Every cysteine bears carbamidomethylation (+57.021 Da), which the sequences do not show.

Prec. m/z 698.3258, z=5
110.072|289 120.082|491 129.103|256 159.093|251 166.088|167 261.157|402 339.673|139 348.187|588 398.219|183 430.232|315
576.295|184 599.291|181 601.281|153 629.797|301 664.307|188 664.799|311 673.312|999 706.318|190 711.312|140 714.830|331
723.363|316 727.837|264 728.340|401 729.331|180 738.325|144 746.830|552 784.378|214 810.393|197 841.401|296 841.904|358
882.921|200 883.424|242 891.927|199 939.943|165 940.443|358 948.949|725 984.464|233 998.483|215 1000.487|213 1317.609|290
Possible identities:
1. AFRNSFSSSWFHLNTNVM(+15.99)SGSNGSKENSHNK, 0.99
Modified residues: oxidation on M18 | Chemical formula: C148H219N47O50S | Theoretical neutral mass: 3486.5760 Da | Precursor mass error: +4.8 ppm | Backbone bonds with an ion: 19 of 30 | From protein: ADP-ribose pyrophosphatase, mitochondrial (NUDT9, Q9BW91) | Observed mass: 3486.593 Da
Marked peaks: 261.157 (y2), 398.219 (y3), 599.291 (y5), 728.340 (y6), 1000.487 (y9), 601.281 (y11^2+), 629.797 (y12^2+), 673.312 (y13^2+), 746.830 (y14^2+), 576.295 (b5), 723.363 (b6), 810.393 (b7), 984.464 (b9), 1317.609 (b11), 727.837 (b12^2+), 784.378 (b13^2+), 841.401 (b14^2+), 891.927 (b15^2+), 948.949 (b16^2+), 998.483 (b17^2+), 129.103 (y1-H2O), 711.312 (y6-NH3), 664.307 (y13-H2O^2+), 664.799 (y13-NH3^2+), 714.830 (y14-CH4SO^2+), 738.325 (y14-NH3^2+), 882.921 (b15-H2O^2+), 939.943 (b16-H2O^2+), 940.443 (b16-NH3^2+), 110.072 (Imm-H), 120.082 (Imm-F), 159.093 (Imm-W), 841.904 (b14^2+ isotope), 883.424 (b15-H2O^2+ isotope)

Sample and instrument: Source organism: Homo sapiens. MS2 fragmentation method: HCD.